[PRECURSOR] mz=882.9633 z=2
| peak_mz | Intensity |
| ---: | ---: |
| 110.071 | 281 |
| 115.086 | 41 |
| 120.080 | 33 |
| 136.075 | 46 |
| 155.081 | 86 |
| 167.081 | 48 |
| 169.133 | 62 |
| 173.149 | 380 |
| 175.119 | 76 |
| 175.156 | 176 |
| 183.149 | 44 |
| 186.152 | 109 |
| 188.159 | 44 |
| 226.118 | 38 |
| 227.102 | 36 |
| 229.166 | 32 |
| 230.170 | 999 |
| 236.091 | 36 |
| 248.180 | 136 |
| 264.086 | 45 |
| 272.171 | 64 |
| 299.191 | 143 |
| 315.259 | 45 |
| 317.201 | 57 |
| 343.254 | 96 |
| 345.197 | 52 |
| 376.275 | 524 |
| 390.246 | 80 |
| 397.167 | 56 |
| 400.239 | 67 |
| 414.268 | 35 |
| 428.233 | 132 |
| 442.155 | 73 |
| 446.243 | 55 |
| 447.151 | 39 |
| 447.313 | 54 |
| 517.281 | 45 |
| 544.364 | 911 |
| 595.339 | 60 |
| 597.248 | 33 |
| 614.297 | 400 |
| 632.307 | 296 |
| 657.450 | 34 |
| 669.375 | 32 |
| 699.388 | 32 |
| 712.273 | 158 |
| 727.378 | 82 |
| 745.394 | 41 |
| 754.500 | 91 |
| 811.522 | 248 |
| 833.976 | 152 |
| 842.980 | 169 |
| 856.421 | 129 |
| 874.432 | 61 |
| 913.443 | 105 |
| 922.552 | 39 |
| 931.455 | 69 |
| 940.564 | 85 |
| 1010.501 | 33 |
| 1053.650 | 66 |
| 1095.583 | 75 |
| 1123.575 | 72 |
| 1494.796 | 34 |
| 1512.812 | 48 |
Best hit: (tmt)-S(ph)EADIEGPLPAK(tmt)
Estimated probability: 99%
Intensity explained: 57%; Cleavages seen: 10 of 11; Protein: Protein SON (SON, P18583); Protein's organism: Homo sapiens; Precursor neutral mass: 1763.912 Da; Termini: one end was not made by the enzyme
Peak annotations:
155.081 → internal-GP
230.170 → whole tag
376.275 → y1
397.167 → b1
428.233 → b2-98
447.313 → y2
544.364 → y3
597.248 → b3
614.297 → b4-98
657.450 → y4
712.273 → b4
727.378 → b5-98
754.500 → y5
811.522 → y6
833.976 → precursor-98^2
856.421 → b6-98
913.443 → b7-98
922.552 → y7-18
940.564 → y7
1010.501 → b8-98
1053.650 → y8
1123.575 → b9-98

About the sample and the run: organism=Homo sapiens. Recorded for this sample: strain: HuCCT1; material: biliary tract cancer cells; extract: IMAC phosphopeptide enrichment. The protein sample was treated with trypsin for digestion. Analysis was carried out on Q Exactive.